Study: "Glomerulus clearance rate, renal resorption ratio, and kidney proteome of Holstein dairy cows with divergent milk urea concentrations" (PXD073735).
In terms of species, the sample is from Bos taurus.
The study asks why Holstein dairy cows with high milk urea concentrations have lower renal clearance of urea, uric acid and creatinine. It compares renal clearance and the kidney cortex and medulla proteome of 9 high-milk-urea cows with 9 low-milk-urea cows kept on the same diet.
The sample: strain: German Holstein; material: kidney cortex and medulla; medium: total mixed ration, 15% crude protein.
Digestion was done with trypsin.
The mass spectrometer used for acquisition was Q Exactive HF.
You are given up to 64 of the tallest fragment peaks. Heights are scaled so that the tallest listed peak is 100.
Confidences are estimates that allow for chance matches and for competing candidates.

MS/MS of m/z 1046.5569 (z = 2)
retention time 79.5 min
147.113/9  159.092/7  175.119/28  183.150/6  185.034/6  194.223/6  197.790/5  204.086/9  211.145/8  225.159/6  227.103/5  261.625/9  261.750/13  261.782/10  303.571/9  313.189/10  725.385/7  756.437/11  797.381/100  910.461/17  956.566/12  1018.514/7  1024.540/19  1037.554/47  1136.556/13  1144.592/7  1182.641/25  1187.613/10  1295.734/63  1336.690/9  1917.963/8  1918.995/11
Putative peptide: IAQFLSDIPETVPLSAVNR with a sodium ion in place of a proton (+21.982 Da); the site is not settled (0.40) or another sequence or form (0.60)
Annotated peaks: 175.119 -> y1, 183.150 -> IP-CO internal, 211.145 -> IP internal, 227.103 -> PE internal, 313.189 -> b3, 756.437 -> y7, 797.381 -> b7, 910.461 -> b8, 956.566 -> y9, 1037.554 -> precursor-H2O 2+, 1136.556 -> b10, 1182.641 -> y11, 1295.734 -> y12, 1336.690 -> b12, 1917.963 -> b18